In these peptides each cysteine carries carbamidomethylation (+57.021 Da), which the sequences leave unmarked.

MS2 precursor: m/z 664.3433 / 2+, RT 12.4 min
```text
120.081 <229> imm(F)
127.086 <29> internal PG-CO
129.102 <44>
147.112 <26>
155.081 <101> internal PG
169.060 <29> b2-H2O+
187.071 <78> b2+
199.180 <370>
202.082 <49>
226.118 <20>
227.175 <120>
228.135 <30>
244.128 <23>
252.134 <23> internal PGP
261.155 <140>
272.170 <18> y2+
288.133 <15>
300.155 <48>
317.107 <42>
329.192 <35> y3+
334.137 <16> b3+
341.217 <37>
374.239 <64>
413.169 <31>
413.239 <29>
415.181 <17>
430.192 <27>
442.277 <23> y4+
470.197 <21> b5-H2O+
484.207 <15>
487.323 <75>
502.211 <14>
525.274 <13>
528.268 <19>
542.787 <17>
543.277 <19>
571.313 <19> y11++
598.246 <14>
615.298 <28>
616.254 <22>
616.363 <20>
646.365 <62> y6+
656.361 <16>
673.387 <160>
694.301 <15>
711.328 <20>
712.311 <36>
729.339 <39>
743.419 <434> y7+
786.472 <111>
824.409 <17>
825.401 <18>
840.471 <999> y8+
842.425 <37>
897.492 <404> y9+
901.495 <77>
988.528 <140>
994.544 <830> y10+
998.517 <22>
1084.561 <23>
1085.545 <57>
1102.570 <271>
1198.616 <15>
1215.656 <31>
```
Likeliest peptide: EGFPGPPGFIGPR
Confidence: confident
Close rivals: -
Modified residues: none
Calculated mass: 1326.6721 Da
Precursor mass error: -0.0 ppm
Backbone bonds with an ion: 9 of 12
Measured neutral mass: 1326.672 Da

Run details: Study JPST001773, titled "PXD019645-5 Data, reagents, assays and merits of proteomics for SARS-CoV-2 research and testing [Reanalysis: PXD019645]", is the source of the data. The proteins underwent trypsin digestion. For these measurements the instrument was Orbitrap Fusion Lumos.